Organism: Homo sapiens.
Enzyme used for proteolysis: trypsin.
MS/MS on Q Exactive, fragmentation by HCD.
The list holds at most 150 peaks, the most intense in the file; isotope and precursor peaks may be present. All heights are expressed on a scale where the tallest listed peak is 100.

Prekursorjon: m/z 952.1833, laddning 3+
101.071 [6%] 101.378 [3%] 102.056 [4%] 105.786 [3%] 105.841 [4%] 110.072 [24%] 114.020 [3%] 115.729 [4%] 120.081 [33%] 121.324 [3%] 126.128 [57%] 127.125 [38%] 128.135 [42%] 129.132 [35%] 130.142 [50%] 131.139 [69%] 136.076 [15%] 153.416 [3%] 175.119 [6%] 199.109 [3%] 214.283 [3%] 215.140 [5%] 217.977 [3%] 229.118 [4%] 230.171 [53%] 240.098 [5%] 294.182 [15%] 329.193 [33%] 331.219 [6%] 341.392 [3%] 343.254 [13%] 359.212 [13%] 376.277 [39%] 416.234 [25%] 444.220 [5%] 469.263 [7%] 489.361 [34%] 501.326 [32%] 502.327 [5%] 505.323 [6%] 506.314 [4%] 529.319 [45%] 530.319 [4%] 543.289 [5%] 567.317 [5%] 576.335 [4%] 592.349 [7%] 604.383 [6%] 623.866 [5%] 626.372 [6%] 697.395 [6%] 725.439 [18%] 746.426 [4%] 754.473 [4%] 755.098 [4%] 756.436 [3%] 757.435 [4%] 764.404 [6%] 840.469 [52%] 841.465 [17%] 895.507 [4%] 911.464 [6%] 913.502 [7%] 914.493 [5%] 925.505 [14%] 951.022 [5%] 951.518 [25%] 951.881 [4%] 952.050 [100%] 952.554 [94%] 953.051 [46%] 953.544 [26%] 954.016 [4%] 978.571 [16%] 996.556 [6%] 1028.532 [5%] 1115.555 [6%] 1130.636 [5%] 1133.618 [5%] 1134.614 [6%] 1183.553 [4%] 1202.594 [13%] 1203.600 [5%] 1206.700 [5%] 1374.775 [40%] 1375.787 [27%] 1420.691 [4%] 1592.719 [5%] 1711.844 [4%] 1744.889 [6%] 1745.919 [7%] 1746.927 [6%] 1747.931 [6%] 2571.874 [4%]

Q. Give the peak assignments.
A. 126.128 reporter, 127.125 reporter, 128.135 reporter, 129.132 reporter, 130.142 reporter, 131.139 reporter, 175.119 y1, 230.171 intact tag, 329.193 y3, 343.254 b1, 444.220 y4, 543.289 y5, 626.372 b4, 725.439 b5, 840.469 b6, 841.465 b6 isotope, 895.507 y9-H2O, 913.502 y9, 1028.532 y10, 1202.594 y12, 1203.600 y12 isotope

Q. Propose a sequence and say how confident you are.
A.
- (tmt)-IPADVDPLTITSSLSSDGVLTVN(deam)GPR - very high, 99%